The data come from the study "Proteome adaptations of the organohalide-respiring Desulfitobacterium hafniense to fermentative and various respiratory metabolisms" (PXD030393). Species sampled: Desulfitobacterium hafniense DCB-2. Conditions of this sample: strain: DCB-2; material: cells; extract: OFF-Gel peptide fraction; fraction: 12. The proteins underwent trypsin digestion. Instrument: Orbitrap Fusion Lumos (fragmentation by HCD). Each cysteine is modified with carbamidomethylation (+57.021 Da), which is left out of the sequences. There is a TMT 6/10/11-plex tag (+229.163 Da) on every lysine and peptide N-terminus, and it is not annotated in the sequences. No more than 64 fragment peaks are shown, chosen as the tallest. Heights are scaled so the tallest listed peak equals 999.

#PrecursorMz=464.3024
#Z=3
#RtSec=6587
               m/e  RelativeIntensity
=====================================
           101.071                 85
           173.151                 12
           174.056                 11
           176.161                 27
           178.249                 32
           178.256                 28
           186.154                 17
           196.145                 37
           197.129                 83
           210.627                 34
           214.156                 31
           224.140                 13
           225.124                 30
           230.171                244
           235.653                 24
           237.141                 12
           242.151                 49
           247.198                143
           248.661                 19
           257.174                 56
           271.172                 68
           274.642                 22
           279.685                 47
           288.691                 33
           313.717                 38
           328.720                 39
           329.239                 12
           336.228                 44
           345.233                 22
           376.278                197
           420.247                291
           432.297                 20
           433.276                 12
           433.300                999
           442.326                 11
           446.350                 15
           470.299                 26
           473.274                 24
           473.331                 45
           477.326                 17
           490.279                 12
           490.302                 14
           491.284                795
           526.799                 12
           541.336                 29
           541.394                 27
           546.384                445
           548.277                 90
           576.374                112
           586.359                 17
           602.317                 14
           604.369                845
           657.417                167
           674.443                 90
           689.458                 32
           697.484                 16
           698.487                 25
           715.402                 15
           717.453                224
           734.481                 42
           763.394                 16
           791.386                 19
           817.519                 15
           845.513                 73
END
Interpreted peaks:
376.278 y1 +K
433.300 y2 +G
546.384 y3 +L
674.443 y4 +Q
420.247 b1 +W[Trp->Kynurenin]
491.284 b2 +A
604.369 b3 +L
717.453 b4 +L
845.513 b5 +Q
657.417 y4-NH3
473.274 b2-H2O
586.359 b3-H2O
576.374 a3
689.458 a4
817.519 a5
214.156 internal LQ-CO
242.151 internal LQ
101.071 Q immonium
230.171 whole tag
Candidate: W[Trp->Kynurenin]ALLQLGK (confidence 0.90)
Modifications: oxidation to kynurenine on W1
Calculated monoisotopic mass: 1389.8750 Da
Precursor error: +7.5 ppm
Explained intensity: 77%
Bond coverage: 7 of 7
From protein: Isoleucine--tRNA ligase (ileS, B8FT35)
Location: 679-686
Organism: Desulfitobacterium hafniense
Neutral mass: 1389.885 Da
Residues whose order the peaks leave open: none